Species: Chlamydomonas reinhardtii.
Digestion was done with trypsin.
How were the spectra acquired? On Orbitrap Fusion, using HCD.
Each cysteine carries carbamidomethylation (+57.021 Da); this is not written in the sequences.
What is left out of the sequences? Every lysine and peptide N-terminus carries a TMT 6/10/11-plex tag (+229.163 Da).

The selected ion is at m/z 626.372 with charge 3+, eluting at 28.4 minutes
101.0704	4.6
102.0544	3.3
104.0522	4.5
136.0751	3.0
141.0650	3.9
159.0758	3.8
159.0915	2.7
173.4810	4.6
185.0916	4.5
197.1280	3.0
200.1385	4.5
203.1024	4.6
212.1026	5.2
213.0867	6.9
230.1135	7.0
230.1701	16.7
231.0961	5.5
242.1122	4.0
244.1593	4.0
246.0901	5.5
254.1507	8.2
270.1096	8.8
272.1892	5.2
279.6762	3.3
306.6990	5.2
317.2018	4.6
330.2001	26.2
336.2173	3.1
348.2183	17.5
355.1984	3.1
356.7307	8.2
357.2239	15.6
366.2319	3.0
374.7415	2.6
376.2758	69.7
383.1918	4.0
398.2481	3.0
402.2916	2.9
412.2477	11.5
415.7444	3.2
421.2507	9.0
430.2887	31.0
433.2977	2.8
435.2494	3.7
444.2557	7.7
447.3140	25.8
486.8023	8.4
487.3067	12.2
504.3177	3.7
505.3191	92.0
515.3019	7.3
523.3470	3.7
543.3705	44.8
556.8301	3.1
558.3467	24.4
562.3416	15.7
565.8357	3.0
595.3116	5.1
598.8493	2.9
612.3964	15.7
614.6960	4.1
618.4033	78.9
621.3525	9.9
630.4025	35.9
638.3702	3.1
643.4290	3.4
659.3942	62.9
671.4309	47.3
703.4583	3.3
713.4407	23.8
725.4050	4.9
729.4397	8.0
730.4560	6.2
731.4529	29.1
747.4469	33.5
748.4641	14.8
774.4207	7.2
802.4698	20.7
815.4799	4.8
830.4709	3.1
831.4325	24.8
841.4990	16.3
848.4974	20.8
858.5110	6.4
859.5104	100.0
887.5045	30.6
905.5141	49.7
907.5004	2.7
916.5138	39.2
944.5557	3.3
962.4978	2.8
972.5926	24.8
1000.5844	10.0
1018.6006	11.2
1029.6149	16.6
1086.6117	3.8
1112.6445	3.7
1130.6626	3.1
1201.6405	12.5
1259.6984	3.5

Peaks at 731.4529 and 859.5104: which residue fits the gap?
The two peaks differ by 128.0575; this matches glutamine (Q), residue mass 128.0586.

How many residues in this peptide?
Length: 13 residues.

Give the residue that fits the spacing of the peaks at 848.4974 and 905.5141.
The gap amounts to 57.0167; the matching residue is glycine (G) at residue mass 57.0215.

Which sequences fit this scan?
SIISTQLGTELEK
Probability: 0.99
Close rivals: none close

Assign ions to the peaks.
376.28,y1 +K
505.32,y2 +E
618.40,y3 +L
747.45,y4 +E
848.50,y5 +T
905.51,y6 +G
1018.60,y7 +L
317.20,b1 +S
430.29,b2 +I
543.37,b3 +I
630.40,b4 +S
731.45,b5 +T
859.51,b6 +Q
972.59,b7 +L
1029.61,b8 +G
1130.66,b9 +T
1259.70,b10 +E
487.31,y2-H2O
244.16,y2-H2O^2
729.44,y4-H2O
415.74,y5-H2O^2
887.50,y6-H2O
444.26,y6-H2O^2
1000.58,y7-H2O
612.40,b4-H2O
713.44,b5-H2O
841.50,b6-H2O
1112.64,b9-H2O
402.29,a2
703.46,a5
141.07,int. GT-H2O
159.08,int. GT
203.10,int. TE-CO
212.10,int. TQ-H2O
213.09,int. TE-H2O
230.11,int. TQ
231.10,int. TE
101.07,imm. Q
102.05,imm. E
230.17,whole tag

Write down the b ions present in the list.
b1, b2, b3, b4, b5, b6, b7, b8, b9 and b10.

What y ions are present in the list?
y1, y2, y3, y4, y5, y6 and y7.

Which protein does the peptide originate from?
Acyl carrier protein (CHLRE_13g577100v5, Q6UKY5), residues 46 to 58.